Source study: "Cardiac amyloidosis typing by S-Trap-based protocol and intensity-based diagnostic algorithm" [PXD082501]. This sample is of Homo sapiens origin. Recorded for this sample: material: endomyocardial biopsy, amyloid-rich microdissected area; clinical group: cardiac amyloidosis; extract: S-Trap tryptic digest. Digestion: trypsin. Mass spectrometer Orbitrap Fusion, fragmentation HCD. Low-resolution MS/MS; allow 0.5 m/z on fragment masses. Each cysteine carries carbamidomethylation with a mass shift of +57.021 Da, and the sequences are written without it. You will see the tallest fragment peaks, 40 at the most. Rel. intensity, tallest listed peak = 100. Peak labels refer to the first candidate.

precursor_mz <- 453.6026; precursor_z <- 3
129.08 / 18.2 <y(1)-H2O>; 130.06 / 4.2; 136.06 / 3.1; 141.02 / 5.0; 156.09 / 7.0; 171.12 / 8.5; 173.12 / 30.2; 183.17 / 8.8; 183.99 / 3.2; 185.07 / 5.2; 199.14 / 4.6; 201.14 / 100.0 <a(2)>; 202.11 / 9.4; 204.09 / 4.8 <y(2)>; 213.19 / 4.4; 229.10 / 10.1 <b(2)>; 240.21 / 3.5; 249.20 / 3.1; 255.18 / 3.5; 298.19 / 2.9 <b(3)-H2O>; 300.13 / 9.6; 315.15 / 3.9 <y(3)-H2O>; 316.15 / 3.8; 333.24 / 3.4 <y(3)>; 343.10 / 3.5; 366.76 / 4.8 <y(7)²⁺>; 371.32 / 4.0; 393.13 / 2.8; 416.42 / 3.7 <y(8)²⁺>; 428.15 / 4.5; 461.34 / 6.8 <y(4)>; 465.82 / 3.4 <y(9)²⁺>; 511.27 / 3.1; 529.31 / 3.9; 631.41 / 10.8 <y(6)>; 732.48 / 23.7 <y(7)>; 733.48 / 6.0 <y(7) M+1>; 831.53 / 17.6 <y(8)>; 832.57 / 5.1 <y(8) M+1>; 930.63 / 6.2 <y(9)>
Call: DLSLVVTGLKEGK - high
Elemental formula: C60H107N15O20
Monoisotopic mass: 1357.7817 Da
Precursor mass error: +3.2 ppm
Intensity explained: 62%
Cleavages seen: 8 of 12
Measured neutral mass: 1357.786 Da